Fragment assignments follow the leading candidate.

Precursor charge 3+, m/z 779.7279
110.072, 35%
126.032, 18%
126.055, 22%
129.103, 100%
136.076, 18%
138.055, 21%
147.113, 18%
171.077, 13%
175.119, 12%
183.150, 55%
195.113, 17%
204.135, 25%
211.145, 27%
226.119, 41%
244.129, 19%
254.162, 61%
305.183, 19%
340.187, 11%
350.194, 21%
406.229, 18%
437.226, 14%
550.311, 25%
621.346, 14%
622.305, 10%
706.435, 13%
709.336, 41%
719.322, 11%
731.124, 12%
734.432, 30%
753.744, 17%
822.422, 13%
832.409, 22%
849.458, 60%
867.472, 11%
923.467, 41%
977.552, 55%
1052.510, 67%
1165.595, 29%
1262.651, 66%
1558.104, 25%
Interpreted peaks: 129.103 (y1-H2O), 147.113 (y1), 183.150 (int PI-CO), 204.135 (y2), 211.145 (int PI), 244.129 (int DK), 254.162 (b2), 305.183 (y3), 340.187 (int PIE), 350.194 (b3-H2O), 406.229 (y4), 437.226 (b4-H3PO4), 550.311 (b5-H3PO4), 621.346 (b6-H3PO4), 622.305 (y6), 709.336 (y7), 719.322 (b6), 734.432 (b7-H3PO4), 822.422 (y8), 832.409 (b7), 849.458 (b8-H3PO4), 923.467 (y9), 977.552 (b9-H3PO4), 1052.510 (y10), 1165.595 (y11), 1262.651 (y12)
Candidates:
  RPNS(ph)IAIDKPIETLSSETTGK: 99%
Modifications: phosphorylation on S4 | Precursor error: -0.3 ppm | Backbone bonds with an ion: 14 of 20 | From protein: Protein kinase domain-containing protein (A0A913XTX4) | Protein positions: 18-38 | Observed mass: 2336.162 Da | Residues whose order the peaks leave open: R1-P2, N3-A6, D8-K9, S16-E17

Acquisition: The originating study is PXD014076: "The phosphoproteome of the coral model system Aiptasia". Source organism: Exaiptasia diaphana. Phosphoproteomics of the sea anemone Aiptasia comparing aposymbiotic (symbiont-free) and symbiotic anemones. Sample conditions: material: whole anemones; extract: TiO2 phosphopeptide enrichment after high pH fractionation. The protease here was trypsin. Where isotope peaks gave a fragment's charge, it was converted to its singly charged m/z.